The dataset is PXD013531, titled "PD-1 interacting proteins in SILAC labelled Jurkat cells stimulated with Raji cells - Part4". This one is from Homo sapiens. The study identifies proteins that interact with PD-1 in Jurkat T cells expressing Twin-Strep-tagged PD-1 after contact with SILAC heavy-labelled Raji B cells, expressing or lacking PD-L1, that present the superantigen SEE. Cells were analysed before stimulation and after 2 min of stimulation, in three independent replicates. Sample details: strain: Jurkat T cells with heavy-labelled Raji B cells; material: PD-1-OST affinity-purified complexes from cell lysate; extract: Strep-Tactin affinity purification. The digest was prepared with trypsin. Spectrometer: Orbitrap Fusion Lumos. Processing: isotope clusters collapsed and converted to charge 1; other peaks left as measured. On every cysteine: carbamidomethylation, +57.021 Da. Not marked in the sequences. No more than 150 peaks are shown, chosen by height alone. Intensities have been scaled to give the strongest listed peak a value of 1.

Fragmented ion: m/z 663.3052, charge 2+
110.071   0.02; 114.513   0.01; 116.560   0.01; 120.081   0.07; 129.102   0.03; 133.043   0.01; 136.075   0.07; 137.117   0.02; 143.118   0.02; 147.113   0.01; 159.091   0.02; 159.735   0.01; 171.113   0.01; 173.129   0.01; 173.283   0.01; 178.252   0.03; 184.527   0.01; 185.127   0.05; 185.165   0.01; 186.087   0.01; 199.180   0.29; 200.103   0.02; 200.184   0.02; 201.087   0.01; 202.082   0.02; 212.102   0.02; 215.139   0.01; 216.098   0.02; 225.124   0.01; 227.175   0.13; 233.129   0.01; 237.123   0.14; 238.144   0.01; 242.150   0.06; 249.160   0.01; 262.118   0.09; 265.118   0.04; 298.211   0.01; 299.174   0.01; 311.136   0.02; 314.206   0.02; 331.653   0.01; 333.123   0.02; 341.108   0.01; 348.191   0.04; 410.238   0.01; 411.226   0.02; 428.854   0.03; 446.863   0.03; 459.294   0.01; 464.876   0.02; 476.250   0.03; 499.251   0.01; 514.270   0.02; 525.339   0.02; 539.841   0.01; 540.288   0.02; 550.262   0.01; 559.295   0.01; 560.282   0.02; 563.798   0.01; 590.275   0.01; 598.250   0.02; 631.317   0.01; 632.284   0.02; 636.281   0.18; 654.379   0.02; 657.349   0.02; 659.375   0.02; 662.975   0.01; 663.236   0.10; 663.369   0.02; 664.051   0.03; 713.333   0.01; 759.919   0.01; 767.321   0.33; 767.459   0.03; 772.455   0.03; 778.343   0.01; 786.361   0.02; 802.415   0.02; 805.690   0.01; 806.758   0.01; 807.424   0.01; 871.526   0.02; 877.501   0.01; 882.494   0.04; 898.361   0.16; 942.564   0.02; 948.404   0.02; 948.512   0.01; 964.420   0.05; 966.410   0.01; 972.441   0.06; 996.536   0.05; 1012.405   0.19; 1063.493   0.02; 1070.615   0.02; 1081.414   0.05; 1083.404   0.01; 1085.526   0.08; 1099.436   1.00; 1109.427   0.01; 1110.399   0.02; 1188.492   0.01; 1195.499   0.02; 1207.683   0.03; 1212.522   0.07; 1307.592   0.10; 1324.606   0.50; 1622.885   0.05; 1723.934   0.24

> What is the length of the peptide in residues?
10 residues long.

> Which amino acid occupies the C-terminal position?
The residue is arginine (R).

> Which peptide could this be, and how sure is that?
LLSNMMCQYR[+10.0083], near certain

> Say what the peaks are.
1099.436 y8, 767.321 y5, 199.180 a2, 1012.405 y7, 636.281 y4, 898.361 y6, 227.175 b2, 1212.522 y9, 136.075 imm(Y), 185.127 y1, 348.191 y2, 476.250 y3, 202.082 int(SN), 411.226 b4-NH3, 598.250 y9-NH3²⁺, 200.184 a2 M+1, 333.123 int(SNM), 314.206 b3, 1195.499 y9-NH3, 410.238 b4-H2O, 559.295 b5, 133.043 imm(C(cam))

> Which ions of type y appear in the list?
y1, y2, y3, y4, y5, y6, y7, y8 and y9.